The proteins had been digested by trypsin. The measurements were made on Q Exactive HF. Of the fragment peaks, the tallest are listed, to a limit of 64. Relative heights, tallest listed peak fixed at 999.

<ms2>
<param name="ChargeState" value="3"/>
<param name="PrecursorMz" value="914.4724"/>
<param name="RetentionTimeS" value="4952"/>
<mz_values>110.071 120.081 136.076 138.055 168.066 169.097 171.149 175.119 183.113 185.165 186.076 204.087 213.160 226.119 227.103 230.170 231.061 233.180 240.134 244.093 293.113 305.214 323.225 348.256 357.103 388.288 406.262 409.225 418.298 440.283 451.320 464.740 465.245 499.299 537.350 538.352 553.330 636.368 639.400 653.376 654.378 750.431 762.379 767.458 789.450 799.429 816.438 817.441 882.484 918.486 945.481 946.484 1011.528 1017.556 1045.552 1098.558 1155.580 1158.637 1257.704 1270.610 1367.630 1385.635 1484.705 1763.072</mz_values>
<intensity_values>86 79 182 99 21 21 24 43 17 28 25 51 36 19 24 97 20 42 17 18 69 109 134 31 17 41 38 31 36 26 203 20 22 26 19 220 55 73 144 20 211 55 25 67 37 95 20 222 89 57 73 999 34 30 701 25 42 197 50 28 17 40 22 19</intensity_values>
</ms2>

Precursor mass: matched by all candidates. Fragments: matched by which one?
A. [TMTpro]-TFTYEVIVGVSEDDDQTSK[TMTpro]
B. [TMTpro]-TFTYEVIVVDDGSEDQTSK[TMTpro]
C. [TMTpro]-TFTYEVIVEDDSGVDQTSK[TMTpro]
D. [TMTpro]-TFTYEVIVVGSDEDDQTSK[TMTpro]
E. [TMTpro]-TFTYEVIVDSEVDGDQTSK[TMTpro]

Result: B, [TMTpro]-TFTYEVIVVDDGSEDQTSK[TMTpro]. Number of matched b and y ions: 14 for A, 19 for B, 14 for C, 15 for D and 14 for E.

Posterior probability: 99%
Labelled peaks: 946.484 (b5), 1045.552 (b6), 817.441 (b4), 538.352 (y2), 654.378 (b3), 451.320 (y1), 1158.637 (b7), 136.076 (Imm-Y), 639.400 (y3), 305.214 (tag ion), 799.429 (b4-H2O), 882.484 (y5), 120.081 (Imm-F), 636.368 (b3-H2O), 293.113 (int(YE)), 767.458 (y4), 918.486 (a5), 553.330 (b2), 750.431 (y4-NH3), 1257.704 (b8), 1155.580 (y8), 1385.635 (y10), 406.262 (b1), 789.450 (a4), 213.160 (int(VI)), 1011.528 (y6), 1017.556 (a6), 1270.610 (y9), 185.165 (int(VI-CO)), 1098.558 (y7), 1484.705 (y11), 231.061 (int(DD)), 244.093 (int(DQ)), 1367.630 (y10-H2O)